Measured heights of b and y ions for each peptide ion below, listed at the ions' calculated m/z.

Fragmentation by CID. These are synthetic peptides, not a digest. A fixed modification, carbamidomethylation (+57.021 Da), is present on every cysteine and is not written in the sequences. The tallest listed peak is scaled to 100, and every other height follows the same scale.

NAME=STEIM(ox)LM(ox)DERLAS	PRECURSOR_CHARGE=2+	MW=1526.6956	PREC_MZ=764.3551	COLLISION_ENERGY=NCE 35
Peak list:
290.171  2 (y3),
318.130  5 (b3),
419.192  3 (y7++),
431.214  26 (b4),
446.272  12 (y4),
475.734  5 (y8++),
549.252  3 (y9++),
575.315  5 (y5),
578.249  7 (b5),
605.794  7 (y10++),
619.773  35 (b10++),
670.315  7 (y11++),
676.315  41 (b11++),
690.342  19 (y6),
691.333  8 (b6),
711.834  100 (b12++),
720.839  18 (y12++),
837.377  11 (y7),
838.369  5 (b7),
950.461  14 (y8),
953.395  5 (b8),
1082.438  6 (b9),
1097.497  16 (y9),
1210.581  4 (y10),
1238.539  13 (b10),
1351.623  2 (b11)

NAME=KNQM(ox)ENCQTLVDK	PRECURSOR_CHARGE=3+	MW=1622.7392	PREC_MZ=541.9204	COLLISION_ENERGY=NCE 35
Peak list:
181.108  2 (y3++),
186.106  2 (b3++),
243.145  10 (b2),
262.140  46 (y2),
288.174  1 (y5++),
324.145  7 (b5++),
352.203  5 (y6++),
361.208  36 (y3),
371.204  8 (b3),
381.166  34 (b6++),
432.218  28 (y7++),
461.181  100 (b7++),
474.292  34 (y4),
489.240  6 (y8++),
518.239  13 (b4),
525.211  66 (b8++),
575.340  79 (y5),
627.279  12 (y10++),
632.276  54 (b10++),
647.282  7 (b5),
681.811  34 (b11++),
691.308  38 (y11++),
703.398  56 (y6),
739.324  26 (b12++),
748.329  7 (y12++),
761.325  23 (b6),
863.429  24 (y7),
921.355  5 (b7),
1049.414  2 (b8)

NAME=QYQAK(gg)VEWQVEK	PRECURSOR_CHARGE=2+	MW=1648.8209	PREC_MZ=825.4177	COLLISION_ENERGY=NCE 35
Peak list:
276.155  9 (y2),
292.129  4 (b2),
375.224  20 (y3),
420.188  6 (b3),
491.225  4 (b4),
503.282  31 (y4),
580.309  7 (y8++),
615.828  23 (y9++),
679.857  11 (y10++),
687.844  3 (b10++),
689.362  60 (y5),
733.363  9 (b5),
752.365  3 (b11++),
761.388  13 (y11++),
818.404  73 (y6),
832.431  2 (b6),
917.473  100 (y7),
961.474  11 (b7),
1147.553  8 (b8),
1159.611  31 (y8),
1230.648  27 (y9),
1275.612  5 (b9),
1358.706  15 (y10),
1374.680  5 (b10),
1503.723  6 (b11)

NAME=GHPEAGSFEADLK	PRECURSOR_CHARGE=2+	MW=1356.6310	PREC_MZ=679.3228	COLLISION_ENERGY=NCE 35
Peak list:
195.088  6 (b2),
260.197  5 (y2),
421.183  2 (b4),
446.261  2 (y4),
492.220  4 (b5),
549.242  1 (b6),
582.283  26 (y11++),
636.274  1 (b7),
650.812  1 (y12++),
722.372  1 (y6),
809.404  1 (y7),
866.425  7 (y8),
912.385  2 (b9),
937.463  7 (y9),
983.422  1 (b10),
1066.505  3 (y10),
1098.449  11 (b11),
1163.558  100 (y11),
1211.533  3 (b12)

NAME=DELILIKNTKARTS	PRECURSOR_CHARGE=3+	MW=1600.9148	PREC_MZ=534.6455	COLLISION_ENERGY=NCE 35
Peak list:
182.103  1 (y3++),
217.622  16 (y4++),
245.077  37 (b2),
281.669  1 (y5++),
332.193  3 (y6++),
358.161  36 (b3),
363.199  2 (y3),
389.214  10 (y7++),
434.236  17 (y4),
453.262  84 (y8++),
470.279  6 (b8++),
471.245  16 (b4),
509.804  54 (y9++),
520.803  6 (b9++),
562.331  5 (y5),
566.346  100 (y10++),
584.329  8 (b5),
620.369  2 (b11++),
622.888  82 (y11++),
663.378  6 (y6),
679.430  62 (y12++),
697.413  4 (b6),
698.420  5 (b12++),
743.951  2 (y13++),
748.943  3 (b13++),
777.421  9 (y7),
905.516  3 (y8),
939.551  2 (b8)

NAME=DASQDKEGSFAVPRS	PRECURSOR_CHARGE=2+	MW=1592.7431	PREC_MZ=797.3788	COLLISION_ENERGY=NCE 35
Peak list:
262.151  1 (y2),
274.103  2 (b3),
359.204  70 (y3),
402.162  3 (b4),
458.272  28 (y4),
459.694  6 (b9++),
517.189  10 (b5),
529.309  16 (y5),
539.288  11 (y10++),
596.801  5 (y11++),
618.281  1 (b12++),
645.284  6 (b6),
660.831  6 (y12++),
666.807  4 (b13++),
676.378  19 (y6),
704.347  45 (y13++),
739.865  100 (y14++),
744.857  35 (b14++),
763.410  11 (y7),
774.326  24 (b7),
820.431  64 (y8),
831.348  5 (b8),
918.380  5 (b9),
949.474  62 (y9),
1065.448  5 (b10),
1077.569  30 (y10),
1136.485  10 (b11),
1192.596  20 (y11),
1235.554  42 (b12),
1320.654  2 (y12),
1332.607  2 (b13)

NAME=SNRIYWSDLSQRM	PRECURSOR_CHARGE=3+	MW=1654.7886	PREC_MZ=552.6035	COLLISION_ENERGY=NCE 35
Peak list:
202.082  1 (b2),
217.613  2 (y3++),
261.129  3 (y4++),
306.159  7 (y2),
317.669  9 (b5++),
358.183  6 (b3),
375.184  5 (y6++),
410.709  22 (b6++),
418.700  9 (y7++),
434.218  25 (y3),
454.225  24 (b7++),
471.267  8 (b4),
511.740  65 (y8++),
521.250  100 (y4),
568.280  42 (b9++),
593.271  6 (y9++),
611.796  14 (b10++),
634.334  34 (y5),
649.814  2 (y10++),
675.826  7 (b11++),
727.864  6 (y11++),
749.361  18 (y6),
753.876  45 (b12++),
820.410  12 (b6),
836.393  11 (y7),
907.442  6 (b7),
1022.469  10 (b8),
1135.553  1 (b9)